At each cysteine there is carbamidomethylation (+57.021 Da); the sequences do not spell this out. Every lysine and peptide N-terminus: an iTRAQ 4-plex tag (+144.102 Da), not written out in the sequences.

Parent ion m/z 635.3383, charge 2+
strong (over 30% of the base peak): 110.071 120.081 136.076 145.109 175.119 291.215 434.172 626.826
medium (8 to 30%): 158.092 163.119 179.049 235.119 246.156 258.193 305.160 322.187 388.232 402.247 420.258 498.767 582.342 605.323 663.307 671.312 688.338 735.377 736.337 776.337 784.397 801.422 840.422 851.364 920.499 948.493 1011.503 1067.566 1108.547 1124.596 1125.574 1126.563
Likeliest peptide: EREELFFR (99%)
Share of listed intensity explained: 45%; Cleavages seen: 6 of 7; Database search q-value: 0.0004; Precursor neutral mass: 1268.662 Da; Order not shown by the fragments: none
Annotation: 175.12 y1, 145.11 cleaved tag, 626.83 prec-NH3++, 120.08 immonium F, 246.16 a1, 158.09 y1-NH3, 498.77 y7++, 920.50 a6, 801.42 b5, 688.34 b4, 948.49 b6, 305.16 y2-NH3, 322.19 y2, 840.42 y6, 671.31 b4-NH3, 784.40 b5-NH3, 582.34 y4

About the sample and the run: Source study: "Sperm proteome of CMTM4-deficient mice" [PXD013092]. Source organism: Mus musculus. Conditions of this sample: material: sperm; itraq mix: Cmtm4 knockout and wild type. Digestion: trypsin. Acquisition instrument: Q Exactive.